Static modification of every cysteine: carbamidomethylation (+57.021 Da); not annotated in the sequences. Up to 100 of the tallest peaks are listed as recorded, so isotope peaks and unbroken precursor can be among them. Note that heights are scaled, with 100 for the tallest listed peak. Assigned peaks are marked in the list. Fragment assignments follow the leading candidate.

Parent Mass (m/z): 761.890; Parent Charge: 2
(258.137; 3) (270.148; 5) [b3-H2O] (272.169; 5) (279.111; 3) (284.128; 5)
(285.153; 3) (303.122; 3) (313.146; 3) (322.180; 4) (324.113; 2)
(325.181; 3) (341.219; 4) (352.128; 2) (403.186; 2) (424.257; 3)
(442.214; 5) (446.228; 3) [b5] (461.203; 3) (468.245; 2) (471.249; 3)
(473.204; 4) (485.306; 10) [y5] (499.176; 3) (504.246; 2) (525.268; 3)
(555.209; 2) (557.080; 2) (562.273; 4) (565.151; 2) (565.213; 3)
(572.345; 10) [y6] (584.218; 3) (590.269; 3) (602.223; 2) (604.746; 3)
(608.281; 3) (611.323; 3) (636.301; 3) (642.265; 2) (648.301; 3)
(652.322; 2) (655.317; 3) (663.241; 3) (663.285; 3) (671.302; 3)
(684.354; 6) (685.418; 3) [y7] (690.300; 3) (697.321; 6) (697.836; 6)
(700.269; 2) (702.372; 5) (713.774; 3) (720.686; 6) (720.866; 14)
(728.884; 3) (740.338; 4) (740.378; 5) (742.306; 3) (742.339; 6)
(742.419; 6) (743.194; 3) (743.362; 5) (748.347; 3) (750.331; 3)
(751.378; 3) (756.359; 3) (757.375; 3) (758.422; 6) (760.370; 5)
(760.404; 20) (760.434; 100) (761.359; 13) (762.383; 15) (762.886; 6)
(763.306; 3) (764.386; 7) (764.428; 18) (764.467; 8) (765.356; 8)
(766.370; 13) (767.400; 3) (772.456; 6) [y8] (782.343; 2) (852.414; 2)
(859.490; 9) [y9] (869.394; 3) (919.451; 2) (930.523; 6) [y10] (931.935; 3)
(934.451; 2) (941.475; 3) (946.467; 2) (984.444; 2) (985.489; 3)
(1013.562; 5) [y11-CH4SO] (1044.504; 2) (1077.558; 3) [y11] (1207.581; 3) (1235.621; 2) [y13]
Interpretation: VSTSAM[Oxidation]ASSISPAIGK
Certainty: 90%
Could also be: n/a
Modified residues: oxidation on M6 | Chemical formula: C63H111N17O24S | Theoretical neutral mass: 1521.7709 Da | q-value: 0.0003

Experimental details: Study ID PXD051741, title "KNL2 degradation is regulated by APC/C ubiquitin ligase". organism=Arabidopsis thaliana. Recorded for this sample: extract: IgG bead affinity purification, in-gel tryptic digest. The protease here was trypsin. The instrument used was maXis.